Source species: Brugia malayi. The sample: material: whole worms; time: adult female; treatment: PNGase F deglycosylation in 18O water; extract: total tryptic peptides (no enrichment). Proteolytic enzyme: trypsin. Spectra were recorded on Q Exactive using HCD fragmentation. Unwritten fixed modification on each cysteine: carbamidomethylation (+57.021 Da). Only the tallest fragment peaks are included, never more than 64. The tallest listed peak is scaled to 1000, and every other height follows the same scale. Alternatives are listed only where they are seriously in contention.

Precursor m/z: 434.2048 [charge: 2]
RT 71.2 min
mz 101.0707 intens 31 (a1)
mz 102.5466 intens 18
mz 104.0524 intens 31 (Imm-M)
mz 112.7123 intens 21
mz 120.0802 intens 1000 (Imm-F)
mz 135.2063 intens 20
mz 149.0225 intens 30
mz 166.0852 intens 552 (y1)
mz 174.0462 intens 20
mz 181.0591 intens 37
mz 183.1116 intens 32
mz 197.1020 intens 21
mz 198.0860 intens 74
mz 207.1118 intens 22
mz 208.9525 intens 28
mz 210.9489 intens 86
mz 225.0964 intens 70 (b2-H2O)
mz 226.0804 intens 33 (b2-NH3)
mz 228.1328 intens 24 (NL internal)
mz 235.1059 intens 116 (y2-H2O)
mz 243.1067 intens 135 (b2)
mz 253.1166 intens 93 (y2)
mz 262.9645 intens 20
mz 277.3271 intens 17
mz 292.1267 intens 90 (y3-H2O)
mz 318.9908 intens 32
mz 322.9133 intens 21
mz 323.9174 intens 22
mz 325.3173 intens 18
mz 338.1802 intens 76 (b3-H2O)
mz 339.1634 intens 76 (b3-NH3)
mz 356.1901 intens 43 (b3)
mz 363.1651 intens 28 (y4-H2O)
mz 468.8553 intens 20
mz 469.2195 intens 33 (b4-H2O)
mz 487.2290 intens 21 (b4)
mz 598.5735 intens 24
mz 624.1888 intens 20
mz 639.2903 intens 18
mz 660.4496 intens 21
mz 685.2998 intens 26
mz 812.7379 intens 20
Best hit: QNLMAGSF
Confidence: secure
Other contenders: none found
Mods: none
Calculated monoisotopic mass: 866.3956 Da
Error: -0.7 ppm
Explained intensity: 78%
Observed mass: 866.395 Da